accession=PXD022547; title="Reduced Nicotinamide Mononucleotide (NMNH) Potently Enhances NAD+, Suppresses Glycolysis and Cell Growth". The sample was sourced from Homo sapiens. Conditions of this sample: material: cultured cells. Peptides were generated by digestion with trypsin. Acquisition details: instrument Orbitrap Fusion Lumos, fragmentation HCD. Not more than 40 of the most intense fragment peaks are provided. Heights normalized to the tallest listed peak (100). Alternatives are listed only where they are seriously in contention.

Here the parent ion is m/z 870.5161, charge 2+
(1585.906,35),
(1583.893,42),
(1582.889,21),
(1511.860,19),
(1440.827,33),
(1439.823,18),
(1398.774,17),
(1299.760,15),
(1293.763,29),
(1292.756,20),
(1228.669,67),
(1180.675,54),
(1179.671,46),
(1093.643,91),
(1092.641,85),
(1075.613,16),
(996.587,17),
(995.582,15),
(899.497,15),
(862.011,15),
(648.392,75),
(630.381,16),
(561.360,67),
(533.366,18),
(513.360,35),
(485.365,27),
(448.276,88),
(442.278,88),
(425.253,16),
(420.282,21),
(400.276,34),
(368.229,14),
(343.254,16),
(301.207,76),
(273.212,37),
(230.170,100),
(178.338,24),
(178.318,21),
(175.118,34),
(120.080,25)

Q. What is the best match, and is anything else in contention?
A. [TMT6plex]-AFLSPPTLLEGPLR
Match confidence: confident

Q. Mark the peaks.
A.
ion	m/z
imm. F	120.080
y_1	175.118
intact tag	230.170
a_1	273.212
b_1	301.207
y_3-NH3	368.229
a_2	420.282
y_4-NH3	425.253
y_4	442.278
b_2	448.276
a_3	533.366
b_3	561.360
b_4-H2O	630.381
b_4	648.392
precursor-NH3^2	862.011
y_9	995.582
y_9 iso1	996.587
y_10-NH3	1075.613
y_10	1092.641
y_10 iso1	1093.643
y_11	1179.671
y_11 iso1	1180.675
y_12	1292.756
y_12 iso1	1293.763
y_13	1439.823

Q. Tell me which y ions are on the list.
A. y1, y4, y9, y10, y11, y12 and y13.

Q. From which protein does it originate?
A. Melanoma inhibitory activity protein 2 (MIA2, Q96PC5), residues 1141 to 1154.